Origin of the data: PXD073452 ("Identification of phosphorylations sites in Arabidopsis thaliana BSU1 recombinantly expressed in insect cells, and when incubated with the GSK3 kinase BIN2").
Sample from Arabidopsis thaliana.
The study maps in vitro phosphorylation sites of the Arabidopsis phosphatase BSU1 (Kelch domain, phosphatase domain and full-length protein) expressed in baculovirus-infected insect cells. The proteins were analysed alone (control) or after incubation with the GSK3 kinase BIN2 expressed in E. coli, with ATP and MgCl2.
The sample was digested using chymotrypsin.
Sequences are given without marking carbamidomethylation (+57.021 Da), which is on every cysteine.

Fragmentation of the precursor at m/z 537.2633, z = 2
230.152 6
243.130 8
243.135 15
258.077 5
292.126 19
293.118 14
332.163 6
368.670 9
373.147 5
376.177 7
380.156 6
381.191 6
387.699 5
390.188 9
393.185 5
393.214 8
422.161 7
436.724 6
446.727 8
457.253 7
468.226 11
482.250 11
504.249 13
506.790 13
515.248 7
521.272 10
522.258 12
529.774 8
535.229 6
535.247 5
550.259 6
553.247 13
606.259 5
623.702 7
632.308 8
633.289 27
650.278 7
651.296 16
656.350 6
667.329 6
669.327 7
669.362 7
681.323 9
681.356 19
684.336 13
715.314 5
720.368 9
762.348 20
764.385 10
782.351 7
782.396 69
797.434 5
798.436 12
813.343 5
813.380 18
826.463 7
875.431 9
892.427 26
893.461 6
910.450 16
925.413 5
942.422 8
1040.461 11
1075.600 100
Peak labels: 243.135 [y2-H2O], 292.126 [b2], 390.188 [y3], 393.214 [TKY internal], 446.727 [y7-H2O^2+], 504.249 [b4-NH3], 521.272 [b4], 522.258 [TKYE internal], 535.247 [y4-H2O], 553.247 [y4], 681.356 [y5], 684.336 [b5], 764.385 [y6-H2O], 782.396 [y6], 813.380 [b6], 910.450 [y7], 942.422 [b7]
Hits: {"YQTKYEEL": "99%"}
Molecular formula: C49H72N10O17
Bonds covered: 7 of 7
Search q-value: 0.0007
Residues the ladder does not order: none